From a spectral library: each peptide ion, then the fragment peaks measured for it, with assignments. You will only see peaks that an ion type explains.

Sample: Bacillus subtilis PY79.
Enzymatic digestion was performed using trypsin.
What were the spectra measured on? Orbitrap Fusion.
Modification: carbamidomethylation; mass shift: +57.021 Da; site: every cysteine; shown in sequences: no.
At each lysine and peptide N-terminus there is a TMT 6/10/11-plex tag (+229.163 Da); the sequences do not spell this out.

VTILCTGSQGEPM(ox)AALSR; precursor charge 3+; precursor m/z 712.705
133.043 : 9 [Imm-C(cam)];
175.119 : 7 [y_1];
230.171 : 17 [intact tag];
245.125 : 6 [y_2-NH3];
262.152 : 7 [y_2];
329.239 : 12 [b_1];
375.236 : 6 [y_3];
430.287 : 30 [b_2];
446.273 : 8 [y_4];
515.377 : 11 [a_3];
517.311 : 15 [y_5];
525.362 : 8 [b_3-H2O];
543.372 : 80 [b_3];
600.348 : 8 [y_6-CH4SO];
656.456 : 71 [b_4];
664.347 : 7 [y_6];
697.401 : 100 [y_7-CH4SO];
761.399 : 47 [y_7];
788.492 : 11 [a_5];
816.487 : 26 [b_5];
826.443 : 6 [y_8-CH4SO];
883.465 : 43 [y_9-CH4SO];
917.534 : 10 [b_6];
947.463 : 16 [y_9];
974.555 : 10 [b_7];
1011.523 : 11 [y_10-CH4SO];
1043.577 : 6 [b_8-H2O];
1061.587 : 7 [b_8];
1098.555 : 9 [y_11-CH4SO];
1155.576 : 10 [y_12-CH4SO];
1246.663 : 7 [b_10]
Reliability: near certain, 99%

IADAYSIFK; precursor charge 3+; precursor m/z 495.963
120.081 : 29 [Imm-F];
136.076 : 47 [Imm-Y];
230.171 : 40 [intact tag];
315.261 : 6 [a_1];
343.256 : 16 [b_1];
376.277 : 59 [y_1];
414.293 : 13 [b_2];
523.346 : 100 [y_2];
529.320 : 83 [b_3];
572.363 : 6 [a_4];
600.358 : 69 [b_4];
636.431 : 13 [y_3];
723.463 : 14 [y_4];
735.427 : 11 [a_5];
763.421 : 30 [b_5];
822.458 : 7 [a_6];
832.443 : 36 [b_6-H2O];
850.453 : 20 [b_6]
Reliability: near certain, 99%

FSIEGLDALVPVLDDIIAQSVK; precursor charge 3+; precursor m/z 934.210
120.081 : 28 [Imm-F];
169.134 : 37 [int. VP-CO];
197.129 : 45 [int. VP];
201.124 : 12 [int. SI];
230.171 : 100 [intact tag];
286.140 : 12 [int. GLD];
310.213 : 13 [int. LVP];
376.277 : 94 [y_1];
425.242 : 17 [int. PVLD];
475.345 : 13 [y_2];
540.267 : 15 [int. PVLDD];
562.378 : 28 [y_3];
577.356 : 23 [b_3];
690.438 : 14 [y_4];
706.400 : 49 [b_4];
761.475 : 46 [y_5];
763.421 : 72 [b_5];
874.557 : 45 [y_6];
987.641 : 23 [y_7];
991.533 : 96 [b_7];
1062.568 : 94 [b_8];
1175.654 : 46 [b_9]
Reliability: near certain, 99%

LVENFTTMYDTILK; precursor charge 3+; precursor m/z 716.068
104.053 : 8 [Imm-M];
120.081 : 25 [Imm-F];
136.076 : 21 [Imm-Y];
217.082 : 4 [int. DT];
230.171 : 20 [intact tag];
279.098 : 4 [int. YD];
315.260 : 4 [a_1];
343.255 : 13 [b_1];
362.136 : 6 [int. YDT-H2O];
376.277 : 56 [y_1];
380.146 : 4 [int. YDT];
442.324 : 20 [b_2];
489.361 : 100 [y_2];
571.367 : 24 [b_3];
602.446 : 18 [y_3];
657.415 : 5 [a_4];
685.410 : 82 [b_4];
703.493 : 20 [y_4];
800.509 : 6 [y_5-H2O];
804.484 : 17 [a_5];
818.520 : 18 [y_5];
832.479 : 36 [b_5];
915.516 : 30 [b_6-H2O];
933.526 : 26 [b_6];
981.583 : 13 [y_6];
1006.578 : 4 [a_7];
1016.563 : 66 [b_7-H2O];
1034.573 : 31 [b_7];
1147.602 : 8 [b_8-H2O];
1165.614 : 11 [b_8]
Reliability: near certain, 99%